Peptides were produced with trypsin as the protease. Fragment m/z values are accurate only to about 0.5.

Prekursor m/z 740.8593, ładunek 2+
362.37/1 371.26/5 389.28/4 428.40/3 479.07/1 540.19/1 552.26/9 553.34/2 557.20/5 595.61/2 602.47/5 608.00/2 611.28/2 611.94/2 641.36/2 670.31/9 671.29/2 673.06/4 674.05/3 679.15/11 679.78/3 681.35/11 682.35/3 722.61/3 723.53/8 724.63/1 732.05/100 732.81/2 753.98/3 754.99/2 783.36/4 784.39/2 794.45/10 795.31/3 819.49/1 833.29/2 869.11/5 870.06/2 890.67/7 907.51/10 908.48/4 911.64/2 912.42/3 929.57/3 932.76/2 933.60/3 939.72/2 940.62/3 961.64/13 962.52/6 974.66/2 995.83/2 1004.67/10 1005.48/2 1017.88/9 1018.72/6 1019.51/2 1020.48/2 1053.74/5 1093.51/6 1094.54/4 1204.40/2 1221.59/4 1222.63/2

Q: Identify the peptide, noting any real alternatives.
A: QMQGELLEYGNAK, confident

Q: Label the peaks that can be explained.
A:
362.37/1 [none] 371.26/5 [none] 389.28/4 [y(4)] 428.40/3 [none] 479.07/1 [none] 540.19/1 [none] 552.26/9 [y(5)] 553.34/2 [y(5) iso1] 557.20/5 [b(5)-NH3] 595.61/2 [none] 602.47/5 [none] 608.00/2 [none] 611.28/2 [y(11)(2+)] 611.94/2 [none] 641.36/2 [none] 670.31/9 [b(6)-NH3] 671.29/2 [b(6)-NH3 iso1] 673.06/4 [none] 674.05/3 [none] 679.15/11 [none] 679.78/3 [none] 681.35/11 [y(6)] 682.35/3 [y(6) iso1] 722.61/3 [none] 723.53/8 [none] 724.63/1 [none] 732.05/100 [parent-H2O(2+)] 732.81/2 [none] 753.98/3 [none] 754.99/2 [none] 783.36/4 [b(7)-NH3] 784.39/2 [b(7)-NH3 iso1] 794.45/10 [y(7)] 795.31/3 [y(7) iso1] 819.49/1 [none] 833.29/2 [none] 869.11/5 [none] 870.06/2 [none] 890.67/7 [none] 907.51/10 [y(8)] 908.48/4 [y(8) iso1] 911.64/2 [none] 912.42/3 [b(8)-NH3] 929.57/3 [b(8)] 932.76/2 [none] 933.60/3 [none] 939.72/2 [none] 940.62/3 [none] 961.64/13 [none] 962.52/6 [none] 974.66/2 [none] 995.83/2 [none] 1004.67/10 [none] 1005.48/2 [none] 1017.88/9 [none] 1018.72/6 [none] 1019.51/2 [none] 1020.48/2 [none] 1053.74/5 [none] 1093.51/6 [y(10)] 1094.54/4 [y(10) iso1] 1204.40/2 [none] 1221.59/4 [y(11)] 1222.63/2 [y(11) iso1]